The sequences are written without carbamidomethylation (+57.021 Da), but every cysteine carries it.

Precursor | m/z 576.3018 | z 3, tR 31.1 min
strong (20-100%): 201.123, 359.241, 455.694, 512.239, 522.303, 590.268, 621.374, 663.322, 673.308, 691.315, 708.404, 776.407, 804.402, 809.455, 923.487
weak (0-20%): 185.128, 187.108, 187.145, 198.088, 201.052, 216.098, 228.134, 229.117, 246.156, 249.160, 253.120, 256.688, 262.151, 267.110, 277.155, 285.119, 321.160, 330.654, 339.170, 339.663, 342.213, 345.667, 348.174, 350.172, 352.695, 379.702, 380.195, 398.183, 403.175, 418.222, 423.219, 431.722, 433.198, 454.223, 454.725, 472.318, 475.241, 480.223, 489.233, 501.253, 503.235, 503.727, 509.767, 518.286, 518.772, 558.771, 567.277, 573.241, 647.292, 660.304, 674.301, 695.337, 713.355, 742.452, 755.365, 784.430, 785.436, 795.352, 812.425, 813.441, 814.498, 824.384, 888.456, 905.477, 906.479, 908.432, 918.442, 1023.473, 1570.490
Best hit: RGFGGDTLNTSVYIAR (confidence 99%)
Mods: none; Chemical formula: C75H119N23O24; Monoisotopic mass: 1725.8798 Da; Precursor mass error: +2.2 ppm; Cleavages seen: 11 of 15; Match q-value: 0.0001; Order not shown by the fragments: R1-G4, A15-R16
What each peak is:
  185.128 int IA
  187.108 int SV
  198.088 int NT-H2O
  216.098 int NT
  228.134 int LN
  229.117 b5-H2O++
  246.156 y2+
  249.160 int YI-CO
  277.155 int YI
  342.213 y3-NH3+
  350.172 int SVY
  359.241 y3+
  418.222 b4+
  475.241 b5+
  522.303 y4+
  573.241 b6-NH3+
  590.268 b6+
  621.374 y5+
  663.322 a7+
  673.308 b7-H2O+
  691.315 b7+
  708.404 y6+
  776.407 a8+
  804.402 b8+
  809.455 y7+
  905.477 y8-H2O+
  918.442 b9+
  923.487 y8+

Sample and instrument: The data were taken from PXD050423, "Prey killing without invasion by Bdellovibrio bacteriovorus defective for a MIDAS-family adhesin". Sample details: organism: Escherichia coli prey with Bdellovibrio bacteriovorus predator; strain: B. bacteriovorus HD100 Δbd0875 on E. coli S17-1; material: empty bdelloplasts enriched by Percoll gradient; genotype: predator deletion of bd0875 (MIDAS adhesin). Proteolysis: trypsin. Fragmentation: HCD; instrument: Q Exactive.